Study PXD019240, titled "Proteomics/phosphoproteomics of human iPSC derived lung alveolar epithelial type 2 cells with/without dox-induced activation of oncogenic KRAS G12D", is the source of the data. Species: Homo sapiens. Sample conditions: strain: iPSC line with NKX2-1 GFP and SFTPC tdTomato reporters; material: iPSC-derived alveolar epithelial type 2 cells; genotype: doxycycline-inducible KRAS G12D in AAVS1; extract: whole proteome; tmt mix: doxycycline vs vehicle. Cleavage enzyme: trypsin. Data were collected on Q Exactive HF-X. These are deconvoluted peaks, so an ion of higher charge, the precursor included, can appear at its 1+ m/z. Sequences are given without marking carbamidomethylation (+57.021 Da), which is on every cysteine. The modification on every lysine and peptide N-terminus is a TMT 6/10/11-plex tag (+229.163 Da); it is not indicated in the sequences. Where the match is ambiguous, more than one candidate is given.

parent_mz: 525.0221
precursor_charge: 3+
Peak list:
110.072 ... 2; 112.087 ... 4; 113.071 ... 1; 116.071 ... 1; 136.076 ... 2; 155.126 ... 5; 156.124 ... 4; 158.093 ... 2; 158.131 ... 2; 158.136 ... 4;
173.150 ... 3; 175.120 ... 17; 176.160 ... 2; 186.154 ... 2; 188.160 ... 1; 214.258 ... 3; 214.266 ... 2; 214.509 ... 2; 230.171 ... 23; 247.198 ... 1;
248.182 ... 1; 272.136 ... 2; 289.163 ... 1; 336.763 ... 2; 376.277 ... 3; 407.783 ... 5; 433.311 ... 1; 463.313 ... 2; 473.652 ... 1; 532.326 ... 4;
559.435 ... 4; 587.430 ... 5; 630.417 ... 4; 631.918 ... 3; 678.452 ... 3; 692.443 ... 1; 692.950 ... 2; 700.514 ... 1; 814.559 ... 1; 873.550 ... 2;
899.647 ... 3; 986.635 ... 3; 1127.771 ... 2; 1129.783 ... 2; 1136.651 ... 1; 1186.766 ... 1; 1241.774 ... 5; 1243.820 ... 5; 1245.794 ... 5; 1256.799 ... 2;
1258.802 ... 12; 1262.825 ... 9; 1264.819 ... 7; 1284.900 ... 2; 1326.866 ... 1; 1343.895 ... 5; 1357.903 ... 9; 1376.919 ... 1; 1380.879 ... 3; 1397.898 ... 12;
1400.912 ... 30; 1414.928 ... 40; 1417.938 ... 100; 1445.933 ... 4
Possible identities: {"KLNIKNR": 0.90}
Mods: only the fixed ones; Elemental formula: C62[13C]12H132N17[15N]3O16; Precursor mass error: +0.1 ppm; Explained intensity: 18%; Bond coverage: 5 of 6; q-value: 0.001; Protein match: FACT complex subunit SSRP1 (SSRP1, Q08945); Organism: Homo sapiens; Stretches of unproven order: I4-K5
Peak labels: 112.087 imm R-17 | 158.093 y1-17 | 175.120 y1 | 230.171 intact tag | 272.136 y2-17 | 289.163 y2 | 407.783 b3(2+) | 559.435 a1 | 587.430 b1 | 700.514 b2 | 814.559 b3 | 873.550 y5 | 986.635 y6 | 1284.900 b5